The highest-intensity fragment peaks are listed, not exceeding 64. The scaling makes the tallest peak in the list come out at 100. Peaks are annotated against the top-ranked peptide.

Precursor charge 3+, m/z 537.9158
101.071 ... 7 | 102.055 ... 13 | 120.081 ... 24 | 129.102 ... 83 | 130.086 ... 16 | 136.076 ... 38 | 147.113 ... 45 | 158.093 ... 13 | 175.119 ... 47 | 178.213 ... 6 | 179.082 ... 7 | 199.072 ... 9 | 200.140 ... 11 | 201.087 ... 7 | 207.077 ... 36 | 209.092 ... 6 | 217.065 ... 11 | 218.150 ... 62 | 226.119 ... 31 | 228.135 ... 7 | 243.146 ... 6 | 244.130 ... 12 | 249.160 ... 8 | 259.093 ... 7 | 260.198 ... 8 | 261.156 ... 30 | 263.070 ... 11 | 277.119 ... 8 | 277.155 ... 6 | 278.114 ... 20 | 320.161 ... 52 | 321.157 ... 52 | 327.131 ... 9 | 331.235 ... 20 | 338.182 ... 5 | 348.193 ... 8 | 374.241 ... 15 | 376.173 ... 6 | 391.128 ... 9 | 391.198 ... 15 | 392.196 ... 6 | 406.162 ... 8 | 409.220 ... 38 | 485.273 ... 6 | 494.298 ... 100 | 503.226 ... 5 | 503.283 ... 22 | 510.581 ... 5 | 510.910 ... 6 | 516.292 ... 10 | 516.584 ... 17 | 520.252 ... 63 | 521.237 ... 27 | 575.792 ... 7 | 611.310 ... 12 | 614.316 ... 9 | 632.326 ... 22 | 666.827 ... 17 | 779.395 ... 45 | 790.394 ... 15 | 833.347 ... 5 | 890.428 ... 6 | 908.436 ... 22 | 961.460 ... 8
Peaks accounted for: y1 +K at 147.113 | y2 +N at 261.156 | y3 +L at 374.241 | y4 +E at 503.283 | y5 +E at 632.326 | y6 +F at 779.395 | y7 +E at 908.436 | y9²⁺ +NK at 575.792 | y10²⁺ +A at 611.310 | b2 +M[Oxidation]D at 263.070 | b3 +Q at 391.128 | b7 at 833.347 | y1-H2O at 129.102 | y1-NH3 at 130.086 | y2-H2O at 243.146 | y2-NH3 at 244.130 | y4-H2O at 485.273 | y5-H2O at 614.316 | y7-H2O at 890.428 | y11-NH3²⁺ at 666.827 | b2-CH4SO at 199.072 | b3-CH4SO at 327.131 | p-CH4SO³⁺ at 516.584 | internal EFE at 406.162 | imm Q at 101.071 | imm E at 102.055 | imm F at 120.081
Proposed sequence: M[Oxidation]DQANKEFEELNK [99%]
Modified residues: oxidation on M1
Elemental formula: C67H106N18O26S
Monoisotopic mass: 1610.7246 Da
Backbone bonds with an ion: 10 of 12
Order not shown by the fragments: M1-D2, N5-K6

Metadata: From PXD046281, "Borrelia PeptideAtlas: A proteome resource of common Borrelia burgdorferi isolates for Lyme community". Source organism: Borreliella burgdorferi. Recorded for this sample: run type: fraction series; strain: B31-5A4; extract: total proteome, high pH reversed-phase fractionation; fraction: fraction 6.